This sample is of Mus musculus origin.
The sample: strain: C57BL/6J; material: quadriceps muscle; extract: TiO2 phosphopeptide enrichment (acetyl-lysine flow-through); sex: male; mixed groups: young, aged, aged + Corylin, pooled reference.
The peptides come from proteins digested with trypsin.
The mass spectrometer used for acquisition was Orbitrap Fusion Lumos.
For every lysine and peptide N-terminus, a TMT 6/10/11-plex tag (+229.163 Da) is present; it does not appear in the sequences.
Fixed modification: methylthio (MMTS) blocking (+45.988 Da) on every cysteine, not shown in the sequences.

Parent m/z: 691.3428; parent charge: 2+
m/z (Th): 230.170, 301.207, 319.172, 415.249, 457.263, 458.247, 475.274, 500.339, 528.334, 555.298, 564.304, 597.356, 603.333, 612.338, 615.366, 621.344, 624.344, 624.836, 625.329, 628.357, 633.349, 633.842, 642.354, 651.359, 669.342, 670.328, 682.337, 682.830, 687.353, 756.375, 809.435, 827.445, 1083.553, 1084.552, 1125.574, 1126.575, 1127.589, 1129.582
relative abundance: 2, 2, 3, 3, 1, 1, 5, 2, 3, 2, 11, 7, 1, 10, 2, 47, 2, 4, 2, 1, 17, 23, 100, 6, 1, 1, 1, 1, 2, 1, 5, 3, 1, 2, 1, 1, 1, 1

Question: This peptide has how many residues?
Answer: 10 residues.

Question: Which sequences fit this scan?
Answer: ANLS(ph)PDRGSR
Assignment confidence: firm
Other possibilities: nothing close

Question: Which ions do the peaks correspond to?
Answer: 230.170 intact tag; 301.207 b_1+; 319.172 y_3+; 415.249 b_2+; 457.263 y_4-H2O+; 458.247 y_4-NH3+; 475.274 y_4+; 500.339 a_3+; 528.334 b_3+; 555.298 b_9-H3PO4++; 597.356 b_4-H3PO4+; 642.354 prec-H3PO4++; 669.342 y_6-H2O+; 670.328 y_6-NH3+; 682.337 prec-H2O++; 682.830 prec-NH3++; 687.353 y_6+; 756.375 y_7-H3PO4+; 809.435 b_6-H3PO4+

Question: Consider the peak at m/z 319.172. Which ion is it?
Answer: The peak at m/z 319.172 comes from y_3+, that is, the last 3 residues (GSR), charge 1+.

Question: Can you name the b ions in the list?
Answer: b1, b2 and b3.